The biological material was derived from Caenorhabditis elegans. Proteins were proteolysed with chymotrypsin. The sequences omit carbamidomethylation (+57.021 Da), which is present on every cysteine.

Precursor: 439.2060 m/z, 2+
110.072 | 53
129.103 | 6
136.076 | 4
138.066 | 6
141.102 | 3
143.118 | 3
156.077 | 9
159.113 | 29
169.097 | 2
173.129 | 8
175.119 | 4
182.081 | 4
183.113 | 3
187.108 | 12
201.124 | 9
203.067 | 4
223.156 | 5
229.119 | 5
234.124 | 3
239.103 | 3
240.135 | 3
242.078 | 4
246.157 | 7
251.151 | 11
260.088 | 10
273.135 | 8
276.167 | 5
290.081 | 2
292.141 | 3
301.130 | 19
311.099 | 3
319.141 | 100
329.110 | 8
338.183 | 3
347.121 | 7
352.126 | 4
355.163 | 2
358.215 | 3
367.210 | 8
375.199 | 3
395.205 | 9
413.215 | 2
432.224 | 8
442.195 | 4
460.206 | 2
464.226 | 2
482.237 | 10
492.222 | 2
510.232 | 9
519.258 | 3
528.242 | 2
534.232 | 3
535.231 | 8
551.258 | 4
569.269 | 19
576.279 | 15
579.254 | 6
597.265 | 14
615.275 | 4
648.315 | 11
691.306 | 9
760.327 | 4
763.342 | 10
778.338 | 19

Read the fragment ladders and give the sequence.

A neutral mass of 876.397 Da follows from the precursor at m/z 439.2060 with charge 2+.

y series, reading in from the C-terminus, initial value water plus a proton (19.018):
y1 182.081: +163.063 = Y
y2 319.141: +137.060 = H
y3 432.224: +113.083 = L/I
y4 519.258: +87.034 = S
y5 576.279: +57.021 = G
y6 691.306: +115.027 = D
y7 778.338: +87.032 = S
End of the y ladder to MH+: 99.07 = V

The peptide matched here is VSDGSLHY; its mass is calculated as 876.398 Da. These steps cannot tell L from I.

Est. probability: 0.99
Peak assignments: 319.141: y2; 110.072: H immonium; 159.113: a2; 778.338: y7; 301.130: y2-H2O; 576.279: y5; 187.108: b2; 251.151: internal LH; 260.088: internal SDG; 395.205: internal GSLH; 691.306: y6; 201.124: internal SL; 432.224: y3; 173.129: internal SL-CO; 347.121: internal SDGS; 223.156: internal LH-CO; 182.081: y1; 760.327: y7-H2O; 203.067: internal SD; 242.078: internal SDG-H2O; 136.076: Y immonium; 183.113: internal SL-H2O; 519.258: y4; 338.183: internal SLH; 169.097: b2-H2O